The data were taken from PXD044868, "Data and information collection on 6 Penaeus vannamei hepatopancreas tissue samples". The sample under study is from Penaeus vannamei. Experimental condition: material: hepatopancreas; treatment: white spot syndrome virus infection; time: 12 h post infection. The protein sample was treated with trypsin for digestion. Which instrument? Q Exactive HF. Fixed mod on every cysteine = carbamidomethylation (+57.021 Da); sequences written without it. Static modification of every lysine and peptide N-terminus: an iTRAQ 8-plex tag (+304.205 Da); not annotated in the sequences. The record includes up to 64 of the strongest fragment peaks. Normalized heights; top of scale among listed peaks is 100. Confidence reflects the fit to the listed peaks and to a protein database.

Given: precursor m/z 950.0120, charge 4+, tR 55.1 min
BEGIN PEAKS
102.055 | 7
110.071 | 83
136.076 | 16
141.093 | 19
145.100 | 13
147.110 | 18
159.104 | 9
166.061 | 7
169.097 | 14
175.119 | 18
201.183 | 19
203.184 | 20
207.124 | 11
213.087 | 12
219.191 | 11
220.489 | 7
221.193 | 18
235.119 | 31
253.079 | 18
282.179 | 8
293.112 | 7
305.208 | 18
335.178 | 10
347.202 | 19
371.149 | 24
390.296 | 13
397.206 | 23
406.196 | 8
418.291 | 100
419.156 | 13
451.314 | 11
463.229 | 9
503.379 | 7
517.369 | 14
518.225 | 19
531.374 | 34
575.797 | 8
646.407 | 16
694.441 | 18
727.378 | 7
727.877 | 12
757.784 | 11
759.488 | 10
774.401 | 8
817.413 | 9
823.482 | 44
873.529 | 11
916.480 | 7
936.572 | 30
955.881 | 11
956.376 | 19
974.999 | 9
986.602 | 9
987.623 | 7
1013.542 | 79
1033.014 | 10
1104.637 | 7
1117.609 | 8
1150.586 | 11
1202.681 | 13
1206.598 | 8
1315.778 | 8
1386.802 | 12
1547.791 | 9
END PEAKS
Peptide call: IVEINLSELAPHIN[Deamidated]GPFTPDLAHPVNAIGDTAR, 0.55; IVEINLSELAPHINGPFTPDLAHPVNAIGDTAR as its M+1 isotope, 0.30
A deamidated peptide is hard to tell from a heavier isotope of the unmodified one.
Source protein: aconitate hydratase (C7M84_009136, A0A423UAG5); Species: Penaeus vannamei; Measured neutral mass: 3796.019 Da
Fragment assignments for the first candidate: {"E immonium": 102.055, "H immonium": 110.071, "int. AP": 169.097, "y1": 175.119, "int. PH-CO": 207.124, "int. PD": 213.087, "int. PH": 235.119, "int. LAP": 282.179, "y3": 347.202, "a1": 390.296, "int. PDLA": 397.206, "b1": 418.291, "int. PHIN[Deamidated]": 463.229, "b2": 517.369, "y11^2+": 575.797, "b3": 646.407, "b4": 759.488, "y8": 817.413, "b5": 873.529, "y9": 916.480, "y19^2+": 974.999, "b6": 986.602, "y10": 1013.542, "b18-NH3^2+": 1117.609, "y11": 1150.586, "b8": 1202.681, "b9": 1315.778, "b10": 1386.802}